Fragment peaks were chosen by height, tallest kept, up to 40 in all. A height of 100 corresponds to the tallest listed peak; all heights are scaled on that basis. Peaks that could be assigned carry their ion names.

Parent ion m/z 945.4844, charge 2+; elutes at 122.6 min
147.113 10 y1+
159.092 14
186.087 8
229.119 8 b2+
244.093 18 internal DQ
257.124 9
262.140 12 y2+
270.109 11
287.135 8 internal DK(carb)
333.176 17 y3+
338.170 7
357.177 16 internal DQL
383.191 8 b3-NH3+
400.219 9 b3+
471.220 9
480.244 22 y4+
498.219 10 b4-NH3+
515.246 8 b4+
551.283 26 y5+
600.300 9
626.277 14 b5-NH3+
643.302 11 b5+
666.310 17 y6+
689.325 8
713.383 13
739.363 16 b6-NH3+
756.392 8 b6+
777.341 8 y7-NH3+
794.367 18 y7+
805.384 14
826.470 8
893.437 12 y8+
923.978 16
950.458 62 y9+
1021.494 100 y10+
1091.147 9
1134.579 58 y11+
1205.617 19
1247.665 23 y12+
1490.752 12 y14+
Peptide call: LDK(carb)DQLIAGVQDAFADK, probability 0.90
Calculated monoisotopic mass: 1888.9531 Da; Backbone bonds with an ion: 15 of 16; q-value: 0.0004; Neutral mass: 1888.954 Da; Residues the ladder does not order: L1-D2

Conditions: Protein cleavage by trypsin. Acquired on Q Exactive HF with HCD.